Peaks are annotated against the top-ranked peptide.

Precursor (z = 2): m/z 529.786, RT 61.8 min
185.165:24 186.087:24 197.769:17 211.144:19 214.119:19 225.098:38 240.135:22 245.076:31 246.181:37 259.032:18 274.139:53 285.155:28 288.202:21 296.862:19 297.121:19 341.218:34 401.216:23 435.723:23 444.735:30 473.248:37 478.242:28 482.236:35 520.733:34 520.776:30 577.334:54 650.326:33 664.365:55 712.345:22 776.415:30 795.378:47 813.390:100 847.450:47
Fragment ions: 246.18: y2, 577.33: y5, 664.37: y6, 401.22: y7^2+, 444.74: y8^2+, 473.25: y9^2+, 482.24: b5, 650.33: b7, 813.39: b8, 435.72: y8-H2O^2+, 240.14: b3-H2O, 795.38: b8-H2O, 520.78: p-H2O^2+, 225.10: SH internal
Suggested sequence: LGSHSPAYVK
Reliability: near certain, 99%
Theoretical neutral mass: 1057.5556 Da; Share of listed intensity explained: 54%; Cleavages seen: 7 of 9; From protein: Polymerase/histidinol phosphatase N-terminal domain-containing protein (CT0328, Q8KFJ8); Residues: 169-178; Order not fixed by the main ion series: P6-A7, V9-K10

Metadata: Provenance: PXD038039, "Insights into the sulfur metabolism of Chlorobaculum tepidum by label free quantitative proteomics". Biological source: Chlorobaculum tepidum TLS. Experimental condition: material: whole cell lysate; time: 40 hours post incubation. The digestion used trypsin. Acquired with HCD fragmentation.